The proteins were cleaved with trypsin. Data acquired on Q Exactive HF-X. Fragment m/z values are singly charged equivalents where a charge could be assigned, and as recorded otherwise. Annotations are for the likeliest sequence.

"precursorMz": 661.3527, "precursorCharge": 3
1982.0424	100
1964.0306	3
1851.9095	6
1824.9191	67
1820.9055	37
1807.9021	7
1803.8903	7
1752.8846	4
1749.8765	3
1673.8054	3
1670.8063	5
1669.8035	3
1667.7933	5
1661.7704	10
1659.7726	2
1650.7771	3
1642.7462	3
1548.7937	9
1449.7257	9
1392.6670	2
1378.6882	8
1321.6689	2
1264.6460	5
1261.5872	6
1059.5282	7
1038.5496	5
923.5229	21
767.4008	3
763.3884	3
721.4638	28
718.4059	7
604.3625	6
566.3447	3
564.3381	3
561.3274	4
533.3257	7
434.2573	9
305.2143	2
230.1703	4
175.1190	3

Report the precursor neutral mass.
A neutral mass of 1981.036 Da follows from (m/z − 1.00728) × 3.

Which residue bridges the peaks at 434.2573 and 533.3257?
Taking the difference yields 99.0684, in agreement with valine (V), residue mass 99.0684.

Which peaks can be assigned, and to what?
m/z 175.1190: y1
m/z 721.4638: y4
m/z 923.5229: y6
m/z 1038.5496: y7
m/z 1264.6460: y9
m/z 1321.6689: y10
m/z 1378.6882: y11
m/z 1449.7257: y12
m/z 1548.7937: y13
m/z 434.2573: b1
m/z 533.3257: b2
m/z 604.3625: b3
m/z 718.4059: b5
m/z 1059.5282: b8
m/z 1261.5872: b10
m/z 1982.0424: p
m/z 305.2143: cleaved tag

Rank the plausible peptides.
  [+304.2071]-EVAGGPEDSN[+0.9840]GK[+304.2071]GR - 98%

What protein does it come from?
Sarcalumenin (SRL, A0A9F2R2A7), residues 253 to 266.

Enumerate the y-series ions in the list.
y1, y4, y6, y7, y9, y10, y11, y12 and y13.

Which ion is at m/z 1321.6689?
The signal at m/z 1321.6689 is annotated y10: the last 10 residues (GPEDSNGKGR), charge 1+.

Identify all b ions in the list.
b1, b2, b3, b5, b8 and b10.